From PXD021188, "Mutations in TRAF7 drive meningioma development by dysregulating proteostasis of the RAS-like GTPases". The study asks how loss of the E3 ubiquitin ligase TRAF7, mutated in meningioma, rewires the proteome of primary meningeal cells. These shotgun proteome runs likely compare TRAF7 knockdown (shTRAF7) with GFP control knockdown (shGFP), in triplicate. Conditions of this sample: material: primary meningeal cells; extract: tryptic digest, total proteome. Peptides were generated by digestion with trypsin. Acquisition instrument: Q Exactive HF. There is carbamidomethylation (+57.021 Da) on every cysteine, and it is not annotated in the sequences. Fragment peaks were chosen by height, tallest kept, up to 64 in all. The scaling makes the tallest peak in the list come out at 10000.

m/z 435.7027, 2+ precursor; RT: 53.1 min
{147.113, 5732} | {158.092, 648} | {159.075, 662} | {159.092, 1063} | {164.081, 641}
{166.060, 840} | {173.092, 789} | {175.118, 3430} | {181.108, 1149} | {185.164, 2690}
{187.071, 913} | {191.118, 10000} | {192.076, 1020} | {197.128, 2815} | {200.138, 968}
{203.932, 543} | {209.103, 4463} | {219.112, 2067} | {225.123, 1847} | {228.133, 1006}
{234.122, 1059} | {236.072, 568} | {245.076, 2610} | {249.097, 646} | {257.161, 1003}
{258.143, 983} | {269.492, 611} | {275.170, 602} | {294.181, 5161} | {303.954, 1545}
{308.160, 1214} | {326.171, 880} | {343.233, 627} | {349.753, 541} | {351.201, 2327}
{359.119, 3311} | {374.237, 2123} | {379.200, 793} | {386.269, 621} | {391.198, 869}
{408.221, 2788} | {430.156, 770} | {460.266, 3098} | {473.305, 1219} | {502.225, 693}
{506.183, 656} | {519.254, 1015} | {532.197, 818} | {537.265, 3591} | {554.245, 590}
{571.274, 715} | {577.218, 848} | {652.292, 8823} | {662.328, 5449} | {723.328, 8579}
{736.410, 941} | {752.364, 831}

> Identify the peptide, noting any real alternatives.
FADEFNK
Certainty: 0.98
Also possible: none

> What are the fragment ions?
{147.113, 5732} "y1" | {158.092, 648} "unassigned" | {159.075, 662} "unassigned" | {159.092, 1063} "unassigned" | {164.081, 641} "unassigned"
{166.060, 840} "unassigned" | {173.092, 789} "unassigned" | {175.118, 3430} "unassigned" | {181.108, 1149} "unassigned" | {185.164, 2690} "unassigned"
{187.071, 913} "unassigned" | {191.118, 10000} "a2" | {192.076, 1020} "unassigned" | {197.128, 2815} "unassigned" | {200.138, 968} "unassigned"
{203.932, 543} "unassigned" | {209.103, 4463} "unassigned" | {219.112, 2067} "b2" | {225.123, 1847} "unassigned" | {228.133, 1006} "unassigned"
{234.122, 1059} "unassigned" | {236.072, 568} "unassigned" | {245.076, 2610} "unassigned" | {249.097, 646} "unassigned" | {257.161, 1003} "unassigned"
{258.143, 983} "unassigned" | {269.492, 611} "unassigned" | {275.170, 602} "unassigned" | {294.181, 5161} "unassigned" | {303.954, 1545} "unassigned"
{308.160, 1214} "unassigned" | {326.171, 880} "unassigned" | {343.233, 627} "unassigned" | {349.753, 541} "unassigned" | {351.201, 2327} "unassigned"
{359.119, 3311} "unassigned" | {374.237, 2123} "unassigned" | {379.200, 793} "unassigned" | {386.269, 621} "unassigned" | {391.198, 869} "y3-NH3"
{408.221, 2788} "y3" | {430.156, 770} "unassigned" | {460.266, 3098} "unassigned" | {473.305, 1219} "unassigned" | {502.225, 693} "unassigned"
{506.183, 656} "DEFN internal" | {519.254, 1015} "y4-H2O" | {532.197, 818} "unassigned" | {537.265, 3591} "y4" | {554.245, 590} "unassigned"
{571.274, 715} "unassigned" | {577.218, 848} "unassigned" | {652.292, 8823} "y5" | {662.328, 5449} "unassigned" | {723.328, 8579} "y6"
{736.410, 941} "unassigned" | {752.364, 831} "unassigned"

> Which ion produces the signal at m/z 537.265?
For m/z 537.265, the assignment is y4: the last 4 residues (EFNK), charge 1+.

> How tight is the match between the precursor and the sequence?
The theoretical m/z is 435.7032, which gives an error of -1.2 ppm.

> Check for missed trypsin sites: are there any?
None were missed.

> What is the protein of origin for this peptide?
Serine hydrolase BPHL (BPHL, Q86WA6), residues 278 to 284.